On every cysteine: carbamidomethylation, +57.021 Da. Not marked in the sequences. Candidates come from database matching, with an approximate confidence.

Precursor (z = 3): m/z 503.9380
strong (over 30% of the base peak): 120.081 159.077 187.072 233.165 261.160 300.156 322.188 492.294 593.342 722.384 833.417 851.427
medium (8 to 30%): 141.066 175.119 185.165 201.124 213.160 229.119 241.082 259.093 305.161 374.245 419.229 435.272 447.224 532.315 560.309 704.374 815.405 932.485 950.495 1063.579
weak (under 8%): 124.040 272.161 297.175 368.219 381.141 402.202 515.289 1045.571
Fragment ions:
175.119	y1
322.188	y2
435.272	y3
492.294	y4
593.342	y5
297.175	y5 2+
722.384	y6
851.427	y7
950.495	y8
1063.579	y9
187.072	b2
300.156	b3
447.224	b4
560.309	b5
305.161	y2-NH3
704.374	y6-H2O
833.417	y7-H2O
932.485	y8-H2O
1045.571	y9-H2O
159.077	a2
272.161	a3
419.229	a4
532.315	a5
185.165	int. LV-CO
201.124	int. VE-CO
213.160	int. LV
229.119	int. VE
233.165	int. LF-CO
241.082	int. EE-H2O
259.093	int. EE
261.160	int. LF
374.245	int. LFL
120.081	Imm-F
Match: GELFLVEETGLFR
Match confidence: confident, 99%
Not ruled out: n/a
Modifications: none
Chemical formula: C70H108N16O21
Calculated monoisotopic mass: 1508.7875 Da
Precursor error: +3.1 ppm
From protein: Rho guanine nucleotide exchange factor 16 (ARHGEF16, Q5VV41)
Location: 506-518

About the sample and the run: Sample origin: Homo sapiens. Peptides were produced with trypsin as the protease. These are HCD spectra.